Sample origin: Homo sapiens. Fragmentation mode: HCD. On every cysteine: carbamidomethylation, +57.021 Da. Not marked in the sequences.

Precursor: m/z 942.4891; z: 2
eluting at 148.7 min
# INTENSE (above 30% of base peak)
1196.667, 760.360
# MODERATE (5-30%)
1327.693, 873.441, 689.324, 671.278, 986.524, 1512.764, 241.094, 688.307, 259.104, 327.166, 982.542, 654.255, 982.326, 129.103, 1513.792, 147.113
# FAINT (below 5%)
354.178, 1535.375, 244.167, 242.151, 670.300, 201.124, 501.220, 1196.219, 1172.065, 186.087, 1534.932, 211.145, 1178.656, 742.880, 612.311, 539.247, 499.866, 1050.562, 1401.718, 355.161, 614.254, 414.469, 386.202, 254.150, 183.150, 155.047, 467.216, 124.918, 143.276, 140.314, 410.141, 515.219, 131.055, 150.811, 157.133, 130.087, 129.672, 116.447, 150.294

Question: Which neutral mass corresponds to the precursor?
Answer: Applying (m/z − 1.00728) × 2 yields 1882.964 Da.

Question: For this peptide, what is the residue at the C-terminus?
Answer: K (lysine).

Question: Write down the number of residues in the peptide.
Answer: Its length is 18 residues.

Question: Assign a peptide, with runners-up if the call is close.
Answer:
1. GNSLGQMPIIIAGNDQQK	secure

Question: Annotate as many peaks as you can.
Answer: 129.103 = y1-H2O; 130.087 = y1-NH3; 147.113 = y1; 155.047 = b2-NH3; 183.150 = internal PI-CO; 186.087 = internal GQ; 201.124 = internal SL; 211.145 = internal PI; 241.094 = b3-H2O; 242.151 = internal IAG; 259.104 = b3; 354.178 = b4-H2O; 355.161 = b4-NH3; 386.202 = y3-NH3; 670.300 = b7-H2O; 671.278 = b7-NH3; 688.307 = b7; 689.324 = y6; 760.360 = y7; 873.441 = y8; 986.524 = y9; 1178.656 = y11-H2O; 1196.667 = y11; 1327.693 = y12; 1512.764 = y14

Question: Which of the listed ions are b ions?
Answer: b3 and b7.